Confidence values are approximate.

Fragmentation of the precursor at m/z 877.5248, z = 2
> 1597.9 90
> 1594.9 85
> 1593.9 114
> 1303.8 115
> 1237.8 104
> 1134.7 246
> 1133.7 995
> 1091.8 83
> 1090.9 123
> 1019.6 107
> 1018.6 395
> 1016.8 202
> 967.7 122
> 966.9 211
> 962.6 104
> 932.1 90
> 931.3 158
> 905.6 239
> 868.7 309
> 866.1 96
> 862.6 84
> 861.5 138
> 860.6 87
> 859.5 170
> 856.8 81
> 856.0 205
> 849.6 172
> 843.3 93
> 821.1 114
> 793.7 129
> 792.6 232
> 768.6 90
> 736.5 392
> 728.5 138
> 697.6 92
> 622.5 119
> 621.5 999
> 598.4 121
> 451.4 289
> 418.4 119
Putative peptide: [TMTpro]-LMNEILN[Deamidated]GIK[TMTpro] - 99%
Modified residues: a TMTpro tag on the N-terminus, deamidation on N7 and a TMTpro tag on K10; Monoisotopic mass: 1753.0305 Da; Mass error: +2.6 ppm; Backbone bonds with an ion: 6 of 9; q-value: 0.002; Neutral mass: 1753.035 Da
Peak assignments: b1 (418.4), y1 (451.4), y3 (621.5), y3 M+1 (622.5), y4 (736.5), b4 (792.6), b4 M+1 (793.7), y5 (849.6), p-H2O(2+) (868.7), b5 (905.6), y6 (962.6), b6 (1018.6), b6 M+1 (1019.6), b7 (1133.7), b7 M+1 (1134.7), b9 (1303.8)

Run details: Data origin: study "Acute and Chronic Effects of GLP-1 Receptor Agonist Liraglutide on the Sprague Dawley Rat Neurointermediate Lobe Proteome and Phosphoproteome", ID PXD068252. The biological source of the sample is Rattus norvegicus. Sample details: material: neurointermediate lobe of pituitary; strain: Sprague Dawley; fraction: 10. The sample was digested using trypsin. Spectra from Orbitrap Fusion Lumos, fragmentation method CID. The fragment scans are low resolution (about ±0.5 m/z).